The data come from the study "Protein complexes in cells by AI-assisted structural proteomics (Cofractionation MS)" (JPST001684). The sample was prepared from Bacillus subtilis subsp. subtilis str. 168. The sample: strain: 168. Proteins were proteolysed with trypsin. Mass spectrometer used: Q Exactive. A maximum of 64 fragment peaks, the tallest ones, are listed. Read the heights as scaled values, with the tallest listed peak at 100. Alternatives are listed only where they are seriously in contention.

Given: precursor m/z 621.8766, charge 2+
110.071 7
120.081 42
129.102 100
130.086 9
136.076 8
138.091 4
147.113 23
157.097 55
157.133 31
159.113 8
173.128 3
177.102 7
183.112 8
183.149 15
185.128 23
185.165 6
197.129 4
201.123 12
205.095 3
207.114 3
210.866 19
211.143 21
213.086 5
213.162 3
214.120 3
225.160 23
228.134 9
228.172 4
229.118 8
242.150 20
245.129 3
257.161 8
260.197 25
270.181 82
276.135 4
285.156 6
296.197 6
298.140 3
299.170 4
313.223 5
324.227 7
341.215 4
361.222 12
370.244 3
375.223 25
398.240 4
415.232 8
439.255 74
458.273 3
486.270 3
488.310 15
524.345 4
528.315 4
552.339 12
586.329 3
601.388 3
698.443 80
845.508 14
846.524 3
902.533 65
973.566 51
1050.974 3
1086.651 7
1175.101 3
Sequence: GVLAGFPLIDIK (99%)
Mods: none; Monoisotopic mass: 1241.7384 Da; Precursor error: +0.2 ppm; Bonds covered: 10 of 11; Organism: Bacillus subtilis
Explained peaks:
| m/z | ion |
|---|---|
| 120.081 | F immonium |
| 129.102 | a2 |
| 130.086 | y1-NH3 |
| 147.113 | y1 |
| 157.097 | b2 |
| 157.133 | int LA-CO |
| 177.102 | int GF-CO |
| 183.149 | int PL-CO |
| 185.128 | int LA |
| 201.123 | int ID-CO |
| 205.095 | int GF |
| 211.143 | int PL |
| 229.118 | int ID |
| 242.150 | int LAG |
| 245.129 | int FP |
| 260.197 | y2 |
| 270.181 | b3 |
| 276.135 | int AGF |
| 313.223 | a4 |
| 324.227 | int PLI |
| 341.215 | b4 |
| 370.244 | a5 |
| 375.223 | y3 |
| 398.240 | b5 |
| 415.232 | int GFPL |
| 439.255 | int PLID |
| 488.310 | y4 |
| 552.339 | int PLIDI |
| 601.388 | y5 |
| 698.443 | y6 |
| 845.508 | y7 |
| 902.533 | y8 |
| 973.566 | y9 |
| 1086.651 | y10 |